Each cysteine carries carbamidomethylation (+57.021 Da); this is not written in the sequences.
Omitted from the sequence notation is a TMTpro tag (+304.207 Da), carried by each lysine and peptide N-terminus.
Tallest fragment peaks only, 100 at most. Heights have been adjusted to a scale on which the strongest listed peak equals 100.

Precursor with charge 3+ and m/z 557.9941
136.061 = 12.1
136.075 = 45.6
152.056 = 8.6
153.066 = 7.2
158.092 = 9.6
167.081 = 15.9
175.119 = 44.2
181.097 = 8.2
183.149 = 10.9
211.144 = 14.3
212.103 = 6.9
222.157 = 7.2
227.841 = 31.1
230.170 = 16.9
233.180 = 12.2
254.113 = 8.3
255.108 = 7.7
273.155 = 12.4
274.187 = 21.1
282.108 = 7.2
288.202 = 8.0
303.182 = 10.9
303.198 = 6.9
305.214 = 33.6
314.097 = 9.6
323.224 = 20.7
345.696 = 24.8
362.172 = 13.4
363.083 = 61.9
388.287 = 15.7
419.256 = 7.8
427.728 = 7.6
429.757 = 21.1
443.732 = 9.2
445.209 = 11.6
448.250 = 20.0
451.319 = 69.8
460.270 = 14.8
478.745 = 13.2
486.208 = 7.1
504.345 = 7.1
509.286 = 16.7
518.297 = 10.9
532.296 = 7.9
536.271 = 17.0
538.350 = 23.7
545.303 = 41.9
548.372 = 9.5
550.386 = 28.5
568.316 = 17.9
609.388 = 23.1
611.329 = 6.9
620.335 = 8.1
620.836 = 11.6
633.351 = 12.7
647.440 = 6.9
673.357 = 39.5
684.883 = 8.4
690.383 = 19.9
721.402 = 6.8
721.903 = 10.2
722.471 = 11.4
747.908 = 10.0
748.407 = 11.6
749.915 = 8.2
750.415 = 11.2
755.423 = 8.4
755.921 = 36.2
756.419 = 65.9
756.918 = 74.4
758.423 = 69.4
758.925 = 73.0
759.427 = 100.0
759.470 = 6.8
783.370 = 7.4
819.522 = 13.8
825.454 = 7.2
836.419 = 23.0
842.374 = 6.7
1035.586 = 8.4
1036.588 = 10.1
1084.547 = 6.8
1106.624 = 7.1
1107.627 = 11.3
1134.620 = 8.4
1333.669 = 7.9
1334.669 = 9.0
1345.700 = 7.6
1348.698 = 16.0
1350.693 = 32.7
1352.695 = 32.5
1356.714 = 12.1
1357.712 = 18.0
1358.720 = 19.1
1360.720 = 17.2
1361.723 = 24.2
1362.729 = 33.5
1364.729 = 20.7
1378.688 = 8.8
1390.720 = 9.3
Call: NRDYPLASK (0.99)
Formula: C62[13C]14H124N16[15N]4O21 | Calculated mass: 1670.9601 Da | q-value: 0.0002 | Measured neutral mass: 1670.960 Da | Order taken from the database: R2-D3
Assigned peaks:
  451.319 y1
  538.350 y2
  609.388 y3
  722.471 y4
  819.522 y5
  419.256 b1
  690.383 b3
  345.696 b3^2
  532.296 b6^2
  1134.620 b7
  611.329 b8^2
  673.357 b3-NH3
  836.419 b4-NH3
  1106.624 a7
  136.075 imm Y
  305.214 cleaved tag

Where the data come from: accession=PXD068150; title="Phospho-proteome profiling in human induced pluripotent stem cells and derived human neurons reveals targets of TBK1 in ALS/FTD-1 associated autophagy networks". This sample is of Homo sapiens origin. The sample: method: TMTpro 18-plex, Orbitrap HCD MS2. The sample was digested using trypsin. Fragmentation: HCD.